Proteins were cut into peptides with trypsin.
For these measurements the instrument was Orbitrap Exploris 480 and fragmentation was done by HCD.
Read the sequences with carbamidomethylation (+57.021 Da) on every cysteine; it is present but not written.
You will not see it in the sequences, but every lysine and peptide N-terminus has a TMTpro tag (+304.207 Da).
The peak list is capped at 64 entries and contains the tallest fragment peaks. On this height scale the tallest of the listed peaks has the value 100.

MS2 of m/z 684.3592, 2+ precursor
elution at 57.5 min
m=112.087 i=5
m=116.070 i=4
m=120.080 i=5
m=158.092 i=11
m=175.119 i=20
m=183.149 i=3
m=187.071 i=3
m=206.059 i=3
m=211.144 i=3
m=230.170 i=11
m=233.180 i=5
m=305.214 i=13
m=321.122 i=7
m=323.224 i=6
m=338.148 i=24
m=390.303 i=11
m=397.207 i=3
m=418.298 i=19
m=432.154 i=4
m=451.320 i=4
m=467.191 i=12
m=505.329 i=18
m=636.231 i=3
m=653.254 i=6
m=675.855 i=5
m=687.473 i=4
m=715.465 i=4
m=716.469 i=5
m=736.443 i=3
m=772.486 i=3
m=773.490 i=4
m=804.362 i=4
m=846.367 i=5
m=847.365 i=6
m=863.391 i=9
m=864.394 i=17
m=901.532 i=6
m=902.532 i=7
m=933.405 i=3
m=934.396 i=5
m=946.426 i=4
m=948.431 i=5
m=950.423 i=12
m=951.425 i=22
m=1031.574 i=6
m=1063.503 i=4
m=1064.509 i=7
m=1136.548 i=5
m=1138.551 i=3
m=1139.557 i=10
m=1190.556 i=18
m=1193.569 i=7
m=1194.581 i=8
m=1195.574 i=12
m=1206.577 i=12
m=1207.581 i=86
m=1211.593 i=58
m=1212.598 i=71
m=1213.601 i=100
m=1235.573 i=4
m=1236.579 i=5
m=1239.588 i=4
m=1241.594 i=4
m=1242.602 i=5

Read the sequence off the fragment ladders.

Precursor neutral mass is 1366.704 Da (m/z 684.3592, charge state 2+).

y series, C-terminal end first, starting from the mass of water plus a proton (19.018):
y1 175.119: +156.101 = R
y2 338.148: +163.029 = M(+31.99)
y3 467.191: +129.043 = E
y? 653.254: +186.063 = a gap that may be W, or A + D, or E + G (this step gives no order)
y? 863.391: +210.137 = a gap that may be L/I + P (this step gives no order)
y? 950.423: +87.032 = S
From the last y ion up to MH+: 417.29 = L/I with the terminal +304.21

b-ion series, N-terminus onward, starting at 1.007 (a proton):
b1 418.298: +417.291 = L/I with the terminal +304.21
b2 505.329: +87.031 = S
b4 715.465: +210.136 = a gap that may be L/I + P (this step gives no order)
b5 772.486: +57.021 = G
b6 901.532: +129.046 = E
How far from the last b ion to MH+ minus water? 448.17 = a stretch that the mass alone does not identify

Sequence with mass gaps: LS<210.136>GEEM(+31.99)R. L stands for leucine or isoleucine, which have the same mass.

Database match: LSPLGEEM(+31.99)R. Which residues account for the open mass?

Gap 210.136 -> PL (210.137)
Whole peptide: calculated 1366.709 Da, measured 1366.704.

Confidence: 90%
Matched peaks:
112.087	immonium R-NH3
158.092	y1-NH3
175.119	y1
305.214	intact tag
321.122	y2-NH3
338.148	y2
390.303	a1
397.207	internal PLGE
418.298	b1
467.191	y3
505.329	b2
636.231	y5-NH3
653.254	y5
687.473	a4
715.465	b4
772.486	b5
846.367	y7-NH3
863.391	y7
901.532	b6
933.405	y8-NH3
950.423	y8